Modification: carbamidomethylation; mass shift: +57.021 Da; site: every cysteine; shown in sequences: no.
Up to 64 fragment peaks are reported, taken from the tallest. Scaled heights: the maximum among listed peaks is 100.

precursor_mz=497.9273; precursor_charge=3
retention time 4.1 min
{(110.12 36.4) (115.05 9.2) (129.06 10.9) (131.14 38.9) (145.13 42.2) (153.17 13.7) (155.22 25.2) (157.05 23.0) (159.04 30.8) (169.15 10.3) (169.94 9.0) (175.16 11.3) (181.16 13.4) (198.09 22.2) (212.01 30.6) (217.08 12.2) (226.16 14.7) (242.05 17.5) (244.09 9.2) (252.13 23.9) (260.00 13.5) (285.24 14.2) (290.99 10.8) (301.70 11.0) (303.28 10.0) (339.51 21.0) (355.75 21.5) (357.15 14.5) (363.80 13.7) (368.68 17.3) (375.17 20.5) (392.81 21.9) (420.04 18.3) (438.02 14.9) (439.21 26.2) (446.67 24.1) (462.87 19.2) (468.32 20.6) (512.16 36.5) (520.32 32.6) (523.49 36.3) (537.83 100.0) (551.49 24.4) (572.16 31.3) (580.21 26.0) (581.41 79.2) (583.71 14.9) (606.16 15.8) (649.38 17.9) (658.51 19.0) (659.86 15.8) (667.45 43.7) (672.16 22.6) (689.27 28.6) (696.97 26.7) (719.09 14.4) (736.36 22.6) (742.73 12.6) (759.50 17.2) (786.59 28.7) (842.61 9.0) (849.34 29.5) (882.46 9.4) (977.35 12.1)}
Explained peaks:
- y9^2, 537.83
- y10^2, 581.41
- y12^2, 667.45
- a2, 131.14
- y4, 512.16
- imm(H), 110.12
- b2, 159.04
- y7, 849.34
- y1-18, 157.05
- y6, 736.36
- y3, 375.17
- y5, 649.38
- b3-18, 242.05
- y6^2, 368.68
- y3-18, 357.15
- b3, 260.00
- y8, 977.35
- y1, 175.16
Match: SATASPQLSHHSLR 99%
Mods: none
Elemental formula: C62H102N22O21
Monoisotopic mass: 1490.7590 Da
Share of listed intensity explained: 39%
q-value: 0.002
Residues whose order the peaks leave open: S1-A2, S12-L13

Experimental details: The data also support Vero E6 genome annotation and spectral libraries for DIA and PRM assays of viral proteins. Digestion of the proteins employed trypsin. Source instrument: Orbitrap Fusion Lumos. Fragment m/z values are accurate only to about 0.5.